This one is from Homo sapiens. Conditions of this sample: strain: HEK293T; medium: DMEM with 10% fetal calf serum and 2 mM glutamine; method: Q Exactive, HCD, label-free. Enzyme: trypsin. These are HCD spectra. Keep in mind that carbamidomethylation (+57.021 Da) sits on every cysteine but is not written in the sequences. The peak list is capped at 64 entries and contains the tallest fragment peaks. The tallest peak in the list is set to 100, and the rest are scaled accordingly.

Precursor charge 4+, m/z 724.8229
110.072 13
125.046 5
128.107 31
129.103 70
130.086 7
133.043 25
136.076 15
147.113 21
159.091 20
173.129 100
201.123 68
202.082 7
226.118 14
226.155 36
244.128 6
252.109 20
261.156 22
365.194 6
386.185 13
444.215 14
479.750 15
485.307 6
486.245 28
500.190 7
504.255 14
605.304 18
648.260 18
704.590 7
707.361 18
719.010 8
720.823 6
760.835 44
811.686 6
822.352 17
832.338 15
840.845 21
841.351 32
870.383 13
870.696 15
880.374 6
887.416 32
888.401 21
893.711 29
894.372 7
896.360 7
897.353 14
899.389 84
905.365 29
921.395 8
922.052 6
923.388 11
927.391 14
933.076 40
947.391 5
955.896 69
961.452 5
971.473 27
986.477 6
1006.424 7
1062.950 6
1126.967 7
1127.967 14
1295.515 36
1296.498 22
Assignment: VTSNNKENVTECPKPCDTGCTGWNK (very high)
Formula: C117H186N36O44S3 | Monoisotopic mass: 2895.2586 Da | Error: +1.4 ppm | Explained intensity: 72% | Cleavages seen: 16 of 24 | Species: Homo sapiens
Marked peaks: [(129.103, "y1-18"), (130.086, "y1-17"), (133.043, "C(cam) immonium"), (147.113, "y1"), (159.091, "W immonium"), (173.129, "a2"), (201.123, "b2"), (202.082, "int(SN)"), (226.155, "int(PK)"), (244.128, "y2-17"), (261.156, "y2"), (386.185, "int(CPK)"), (444.215, "b8^2"), (486.245, "y4-18"), (504.255, "y4"), (605.304, "y5"), (648.260, "y11^2"), (760.835, "y13^2"), (822.352, "y7"), (832.338, "y14-17^2"), (840.845, "y14^2"), (841.351, "y14^2 iso1"), (870.383, "y22^3"), (887.416, "b8"), (896.360, "y15-18^2"), (899.389, "y23^3"), (905.365, "y15^2"), (923.388, "y8"), (933.076, "y24^3"), (947.391, "y16-17^2"), (955.896, "y16^2"), (986.477, "b9"), (1126.967, "y19^2"), (1295.515, "y11")]